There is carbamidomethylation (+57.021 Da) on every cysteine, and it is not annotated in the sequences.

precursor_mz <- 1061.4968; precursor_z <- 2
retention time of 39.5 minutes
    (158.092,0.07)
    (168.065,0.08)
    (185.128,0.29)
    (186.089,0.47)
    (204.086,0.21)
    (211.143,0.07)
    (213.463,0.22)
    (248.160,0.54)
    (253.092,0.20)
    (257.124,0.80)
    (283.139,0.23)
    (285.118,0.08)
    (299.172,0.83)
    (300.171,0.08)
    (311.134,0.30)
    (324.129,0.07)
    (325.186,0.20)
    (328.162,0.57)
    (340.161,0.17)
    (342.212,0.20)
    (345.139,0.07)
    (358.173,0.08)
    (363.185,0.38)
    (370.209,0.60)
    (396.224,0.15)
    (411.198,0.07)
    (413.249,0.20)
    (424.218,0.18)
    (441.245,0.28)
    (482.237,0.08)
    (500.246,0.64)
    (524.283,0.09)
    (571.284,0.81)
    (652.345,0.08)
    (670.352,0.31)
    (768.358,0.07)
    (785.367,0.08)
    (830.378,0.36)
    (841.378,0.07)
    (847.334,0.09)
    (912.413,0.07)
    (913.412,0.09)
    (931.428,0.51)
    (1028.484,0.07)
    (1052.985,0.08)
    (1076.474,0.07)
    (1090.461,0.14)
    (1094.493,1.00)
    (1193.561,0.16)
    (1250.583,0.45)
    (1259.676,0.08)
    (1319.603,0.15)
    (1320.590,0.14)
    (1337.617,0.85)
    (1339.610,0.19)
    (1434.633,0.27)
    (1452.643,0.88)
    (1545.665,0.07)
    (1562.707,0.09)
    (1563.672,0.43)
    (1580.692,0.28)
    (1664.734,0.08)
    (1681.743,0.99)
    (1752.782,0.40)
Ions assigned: 158.09 (AN-CO internal), 185.13 (b2), 186.09 (AN internal), 248.16 (y2), 253.09 (HD internal), 257.12 (ANA internal), 299.17 (b3), 324.13 (AHD internal), 328.16 (ANAA internal), 342.21 (a4), 345.14 (TQD internal), 358.17 (NAAT internal), 363.19 (y3), 370.21 (b4), 413.25 (a5), 424.22 (b5-NH3), 441.25 (b5), 482.24 (y4-H2O), 500.25 (y4), 524.28 (b6-H2O), 571.28 (y5), 652.35 (b7-H2O), 670.35 (b7), 768.36 (b8-NH3), 830.38 (y7), 841.38 (y15++), 912.41 (y17++), 913.41 (y8-H2O), 931.43 (y8), 1052.99 (precursor-NH3++), 1076.47 (y9-H2O), 1094.49 (y9), 1193.56 (y10), 1250.58 (y11), 1319.60 (y12-H2O), 1320.59 (y12-NH3), 1337.62 (y12), 1434.63 (b14-H2O), 1452.64 (b14), 1563.67 (y14-NH3), 1580.69 (y14), 1664.73 (y15-NH3), 1681.74 (y15), 1752.78 (y16)
Assignment: IANAATQDSGVYTCVAHDTK
Probability correct: 99%
PTMs: only the fixed ones | Chemical formula: C88H140N26O33S | Calculated monoisotopic mass: 2120.9797 Da | Precursor mass error: -0.3 ppm | Intensity explained: 85% | Bonds covered: 17 of 19 | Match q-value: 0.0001 | From protein: Uncharacterized protein (DPMN_121836, A0A9D4GNJ1) | Order not fixed by the main ion series: I1-A2, T19-K20

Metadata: Source organism: Dreissena polymorpha. Proteolysis: trypsin. Note that the instrument was Q Exactive HF.